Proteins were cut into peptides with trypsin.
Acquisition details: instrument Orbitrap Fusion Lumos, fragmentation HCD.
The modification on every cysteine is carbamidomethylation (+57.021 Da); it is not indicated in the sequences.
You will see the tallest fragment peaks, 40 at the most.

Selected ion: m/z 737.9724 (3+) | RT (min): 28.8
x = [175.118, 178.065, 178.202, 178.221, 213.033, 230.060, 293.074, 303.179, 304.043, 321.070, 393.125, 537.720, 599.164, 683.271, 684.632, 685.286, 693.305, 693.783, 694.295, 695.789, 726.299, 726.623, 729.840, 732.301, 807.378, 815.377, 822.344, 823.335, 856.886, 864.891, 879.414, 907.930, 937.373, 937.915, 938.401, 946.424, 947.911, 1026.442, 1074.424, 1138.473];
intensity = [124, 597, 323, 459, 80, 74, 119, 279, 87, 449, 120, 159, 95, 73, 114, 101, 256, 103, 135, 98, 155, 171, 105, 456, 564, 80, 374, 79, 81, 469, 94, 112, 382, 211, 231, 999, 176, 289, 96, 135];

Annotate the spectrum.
[(175.118, "y1 +R"), (303.179, "y2 +Q"), (693.305, "y5 +TCE"), (822.344, "y6 +E"), (937.373, "y7 +D"), (1074.424, "y8 +H"), (537.720, "y8^2"), (807.378, "y13^2"), (864.891, "y14^2 +D"), (946.424, "y15^2 +Y"), (1026.442, "y16^2 +C"), (684.632, "y16^3"), (321.070, "b2 +CC"), (599.164, "b4 +YD"), (1138.473, "b9"), (695.789, "b11^2 +HD"), (937.915, "y15-17^2"), (293.074, "a2"), (732.301, "p-17^3")]

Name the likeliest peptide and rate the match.
CCYDGVRINHDETCEQR
Reliability: secure